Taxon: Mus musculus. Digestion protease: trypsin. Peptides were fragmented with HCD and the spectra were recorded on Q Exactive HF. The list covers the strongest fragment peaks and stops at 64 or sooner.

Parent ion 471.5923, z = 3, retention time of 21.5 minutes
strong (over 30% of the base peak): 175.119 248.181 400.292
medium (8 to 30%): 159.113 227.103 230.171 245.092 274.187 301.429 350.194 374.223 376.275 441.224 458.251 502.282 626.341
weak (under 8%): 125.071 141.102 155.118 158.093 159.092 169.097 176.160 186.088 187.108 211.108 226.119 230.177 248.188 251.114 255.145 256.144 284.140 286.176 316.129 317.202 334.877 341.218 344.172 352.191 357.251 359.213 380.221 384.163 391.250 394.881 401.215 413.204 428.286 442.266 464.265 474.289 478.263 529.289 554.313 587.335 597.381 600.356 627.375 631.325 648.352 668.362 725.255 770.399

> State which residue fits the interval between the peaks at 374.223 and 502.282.
Delta = 128.059; match: glutamine (Q) (residue mass 128.059).

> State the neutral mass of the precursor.
Computed: 1411.755 Da. Method: (m/z − 1.00728) × 3.

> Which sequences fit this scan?
[+229.1629]-SGQERPAPWR
Est. probability: 99%
Competing matches: none

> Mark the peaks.
y1-NH3 = 158.093, imm(W) = 159.092, y1 = 175.119, intact tag = 230.171, b1 = 317.202, y2-NH3 = 344.172, b2 = 374.223, y3-NH3 = 441.224, y3 = 458.251, a3 = 474.289, b7++ = 478.263, b3 = 502.282, y4 = 529.289, y5 = 626.341, b4 = 631.325, b5-NH3 = 770.399

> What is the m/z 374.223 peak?
m/z: 374.223 | Ion: b2 | Description: the first 2 residues (SG), charge 1+

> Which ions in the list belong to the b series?
b1, b2, b3, b4 and b7.